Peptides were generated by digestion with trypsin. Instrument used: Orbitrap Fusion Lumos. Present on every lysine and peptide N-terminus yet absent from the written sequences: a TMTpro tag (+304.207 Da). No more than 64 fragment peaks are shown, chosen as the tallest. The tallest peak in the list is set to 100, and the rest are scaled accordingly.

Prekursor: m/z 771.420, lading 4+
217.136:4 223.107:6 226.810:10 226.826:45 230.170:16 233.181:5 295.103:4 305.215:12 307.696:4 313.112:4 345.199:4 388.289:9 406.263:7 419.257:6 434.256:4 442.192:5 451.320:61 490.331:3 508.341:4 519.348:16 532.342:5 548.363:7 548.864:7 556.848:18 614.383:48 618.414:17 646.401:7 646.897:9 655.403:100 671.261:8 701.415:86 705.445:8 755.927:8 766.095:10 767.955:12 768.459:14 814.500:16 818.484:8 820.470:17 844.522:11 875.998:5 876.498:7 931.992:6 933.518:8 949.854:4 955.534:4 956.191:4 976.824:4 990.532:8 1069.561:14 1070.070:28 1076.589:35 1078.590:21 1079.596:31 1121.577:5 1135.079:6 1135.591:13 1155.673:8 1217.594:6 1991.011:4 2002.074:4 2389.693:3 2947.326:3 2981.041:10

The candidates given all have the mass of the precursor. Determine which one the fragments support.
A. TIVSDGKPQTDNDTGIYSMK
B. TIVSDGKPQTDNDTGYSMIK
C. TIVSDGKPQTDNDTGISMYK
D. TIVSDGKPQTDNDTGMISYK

D, TIVSDGKPQTDNDTGMISYK. b and y ion matches: 12 for A, 12 for B, 14 for C and 17 for D.

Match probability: 0.99
Explained peaks: y1+ 451.320; y2+ 614.383; y2++ 307.696; y3+ 701.415; y4+ 814.500; b1+ 406.263; b2+ 519.348; b3+ 618.414; b4+ 705.445; b5+ 820.470; b7++ 655.403; b9++ 767.955; b10++ 818.484; b11++ 875.998; b13++ 990.532; b15++ 1069.561; b16++ 1135.079; b7-H2O++ 646.401; b7-NH3++ 646.897; PQTD internal 442.192; GK internal 490.331; PQTDND internal 671.261; intact tag 305.215; b9++ isotope 768.459; b11++ isotope 876.498; b15++ isotope 1070.070